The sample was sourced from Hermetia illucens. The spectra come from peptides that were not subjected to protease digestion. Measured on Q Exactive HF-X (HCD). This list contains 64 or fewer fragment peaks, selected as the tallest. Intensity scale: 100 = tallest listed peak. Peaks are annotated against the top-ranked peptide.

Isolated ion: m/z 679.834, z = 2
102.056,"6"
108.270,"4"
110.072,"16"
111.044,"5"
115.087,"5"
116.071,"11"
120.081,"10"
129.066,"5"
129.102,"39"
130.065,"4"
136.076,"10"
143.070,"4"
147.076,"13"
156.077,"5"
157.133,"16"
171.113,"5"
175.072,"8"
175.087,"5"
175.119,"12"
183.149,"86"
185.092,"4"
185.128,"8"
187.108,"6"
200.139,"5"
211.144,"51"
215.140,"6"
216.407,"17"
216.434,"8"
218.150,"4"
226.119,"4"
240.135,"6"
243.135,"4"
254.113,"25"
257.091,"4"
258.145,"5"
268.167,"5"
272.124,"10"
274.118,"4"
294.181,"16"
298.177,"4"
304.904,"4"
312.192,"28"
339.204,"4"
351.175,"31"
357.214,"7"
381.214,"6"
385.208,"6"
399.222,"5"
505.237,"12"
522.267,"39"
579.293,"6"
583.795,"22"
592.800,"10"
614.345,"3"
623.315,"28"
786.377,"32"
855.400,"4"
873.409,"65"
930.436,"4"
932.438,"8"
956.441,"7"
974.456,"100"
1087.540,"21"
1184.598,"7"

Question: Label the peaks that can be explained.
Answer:
mz,ion
175.119,y1 +R
522.267,y4 +PSY
623.315,y5 +T
786.377,y6 +Y
873.409,y7 +S
974.456,y8 +T
1087.540,y9 +L
1184.598,y10 +P
592.800,y10²⁺
175.072,b2 +SS
272.124,b3 +P
385.208,b4 +L
505.237,y4-NH3
855.400,y7-H2O
956.441,y8-H2O
583.795,y10-H2O²⁺
254.113,b3-H2O
147.076,a2
357.214,a4
183.149,internal PL-CO
185.092,internal SP
211.144,internal PL
215.140,internal LT
294.181,internal PLT-H2O
298.177,internal SPL
312.192,internal PLT
399.222,internal SPLT
136.076,immonium Y

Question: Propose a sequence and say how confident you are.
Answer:
  SSPLTSYTPSYR [0.99]

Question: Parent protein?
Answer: Uncharacterized protein (HERILL_LOCUS12711, A0A7R8YYK9), residues 245 to 256.

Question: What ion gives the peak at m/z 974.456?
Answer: The ion at m/z 974.456 is y8, corresponding to the last 8 residues (TSYTPSYR), charge 1+.